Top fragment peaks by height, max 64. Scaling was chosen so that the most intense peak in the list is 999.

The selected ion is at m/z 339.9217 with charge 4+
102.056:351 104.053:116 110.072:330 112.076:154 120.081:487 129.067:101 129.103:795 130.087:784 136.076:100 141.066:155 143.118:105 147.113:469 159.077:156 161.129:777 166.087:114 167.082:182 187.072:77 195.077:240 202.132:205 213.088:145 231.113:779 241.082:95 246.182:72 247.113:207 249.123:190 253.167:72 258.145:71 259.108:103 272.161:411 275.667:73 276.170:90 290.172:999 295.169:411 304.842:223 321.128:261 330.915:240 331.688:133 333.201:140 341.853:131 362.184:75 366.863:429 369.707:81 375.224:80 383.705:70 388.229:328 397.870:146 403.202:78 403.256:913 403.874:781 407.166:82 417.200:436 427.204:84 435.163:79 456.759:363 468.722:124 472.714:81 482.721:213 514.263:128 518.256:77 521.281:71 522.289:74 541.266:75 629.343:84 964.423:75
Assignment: EEGEHIREMVK - almost certain
Formula: C56H93N17O20S
Calculated monoisotopic mass: 1355.6503 Da
Error: +5.4 ppm
Intensity explained: 32%
From protein: Nuclear pore complex protein Nup88 (NUP88, Q99567)
Protein positions: 720-730
Organism: Homo sapiens
Observed mass: 1355.658 Da
Annotated peaks:
102.06 → a1
104.05 → imm(M)
110.07 → imm(H)
129.10 → y1-H2O
130.09 → y1-NH3
147.11 → y1
241.08 → b2-H2O
246.18 → y2
304.84 → y7 3+
331.69 → y5 2+
366.86 → y9 3+
388.23 → y6 2+
417.20 → b7-H2O 2+
456.76 → y7 2+
521.28 → y8 2+

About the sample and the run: The sample material stems from Homo sapiens. Experimental condition: material: colorectal tissue, microdissected cells (FFPE); clinical group: adenoma. The digestion used trypsin. Fragmentation: HCD.